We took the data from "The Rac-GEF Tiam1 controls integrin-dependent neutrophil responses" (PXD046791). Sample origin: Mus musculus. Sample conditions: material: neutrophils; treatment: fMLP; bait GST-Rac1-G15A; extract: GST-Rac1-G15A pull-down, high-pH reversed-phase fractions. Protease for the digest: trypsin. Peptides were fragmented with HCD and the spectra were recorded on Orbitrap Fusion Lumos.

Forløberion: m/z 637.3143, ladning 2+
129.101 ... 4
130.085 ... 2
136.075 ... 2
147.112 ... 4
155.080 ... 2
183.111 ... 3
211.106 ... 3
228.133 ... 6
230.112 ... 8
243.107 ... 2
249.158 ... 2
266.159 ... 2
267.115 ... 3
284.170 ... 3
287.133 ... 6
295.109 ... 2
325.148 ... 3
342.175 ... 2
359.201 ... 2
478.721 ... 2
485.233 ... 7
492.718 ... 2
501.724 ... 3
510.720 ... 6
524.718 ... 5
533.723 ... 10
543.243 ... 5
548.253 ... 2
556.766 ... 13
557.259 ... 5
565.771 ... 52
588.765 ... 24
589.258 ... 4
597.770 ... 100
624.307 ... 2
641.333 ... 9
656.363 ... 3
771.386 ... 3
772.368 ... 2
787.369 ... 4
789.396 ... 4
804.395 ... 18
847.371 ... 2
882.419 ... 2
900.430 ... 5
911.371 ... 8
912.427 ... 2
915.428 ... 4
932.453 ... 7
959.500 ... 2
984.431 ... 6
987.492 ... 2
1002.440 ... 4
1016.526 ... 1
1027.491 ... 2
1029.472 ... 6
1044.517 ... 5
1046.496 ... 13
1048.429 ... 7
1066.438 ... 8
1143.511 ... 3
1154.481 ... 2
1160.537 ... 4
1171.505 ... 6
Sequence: LNNQYRPTGPN 99%
PTMs: none; Molecular formula: C54H84N18O18; Calculated monoisotopic mass: 1272.6211 Da; Bonds covered: 8 of 10; Protein's organism: Mus musculus; Stretches of unproven order: P7-T8, P10-N11
Peak annotations: imm Y = 136.075 | b(2)-NH3 = 211.106 | b(2) = 228.133 | y(2) = 230.112 | y(3) = 287.133 | b(3)-NH3 = 325.148 | b(3) = 342.175 | y(5) = 485.233 | y(6)-NH3 = 624.307 | y(6) = 641.333 | b(6)-H2O = 771.386 | b(6)-NH3 = 772.368 | y(7)-NH3 = 787.369 | b(6) = 789.396 | y(7) = 804.395 | y(8)-NH3 = 915.428 | y(8) = 932.453 | a(8) = 959.500 | b(8) = 987.492 | a(9) = 1016.526 | b(9)-NH3 = 1027.491 | y(9)-NH3 = 1029.472 | b(9) = 1044.517 | y(9) = 1046.496 | y(10)-NH3 = 1143.511 | y(10) = 1160.537